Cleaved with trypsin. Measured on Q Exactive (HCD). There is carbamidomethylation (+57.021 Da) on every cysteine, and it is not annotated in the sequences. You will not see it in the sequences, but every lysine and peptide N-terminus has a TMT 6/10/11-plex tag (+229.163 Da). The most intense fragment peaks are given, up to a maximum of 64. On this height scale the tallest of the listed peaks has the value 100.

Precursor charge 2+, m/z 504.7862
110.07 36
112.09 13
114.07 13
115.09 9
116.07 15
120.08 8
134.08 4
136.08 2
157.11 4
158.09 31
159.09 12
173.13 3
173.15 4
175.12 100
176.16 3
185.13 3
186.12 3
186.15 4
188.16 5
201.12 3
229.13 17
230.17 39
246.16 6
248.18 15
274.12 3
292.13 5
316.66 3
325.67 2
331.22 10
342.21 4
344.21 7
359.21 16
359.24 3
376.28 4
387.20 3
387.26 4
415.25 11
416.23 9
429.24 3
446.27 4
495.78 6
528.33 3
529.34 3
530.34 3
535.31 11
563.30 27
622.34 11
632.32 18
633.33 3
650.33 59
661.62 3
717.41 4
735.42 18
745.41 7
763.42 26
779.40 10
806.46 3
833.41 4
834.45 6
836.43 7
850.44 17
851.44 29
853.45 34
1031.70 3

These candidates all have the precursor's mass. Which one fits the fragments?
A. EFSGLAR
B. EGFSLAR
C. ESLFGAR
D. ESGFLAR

B

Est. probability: 99%
Explained peaks:
| m/z | ion |
|---|---|
| 112.09 | immonium R-NH3 |
| 120.08 | immonium F |
| 157.11 | y1-H2O+ |
| 158.09 | y1-NH3+ |
| 173.13 | int(SL-CO) |
| 175.12 | y1+ |
| 185.13 | int(LA) |
| 201.12 | int(SL) |
| 229.13 | y2-NH3+ |
| 230.17 | intact tag |
| 246.16 | y2+ |
| 274.12 | int(GFS-H2O) |
| 292.13 | int(GFS) |
| 331.22 | a1+ |
| 342.21 | y3-NH3+ |
| 359.21 | b1+ |
| 359.24 | y3+ |
| 416.23 | b2+ |
| 429.24 | y4-NH3+ |
| 446.27 | y4+ |
| 495.78 | precursor-H2O++ |
| 535.31 | a3+ |
| 563.30 | b3+ |
| 622.34 | a4+ |
| 632.32 | b4-H2O+ |
| 633.33 | y6-NH3+ |
| 650.33 | b4+ |
| 735.42 | a5+ |
| 745.41 | b5-H2O+ |
| 763.42 | b5+ |
| 806.46 | a6+ |
| 834.45 | b6+ |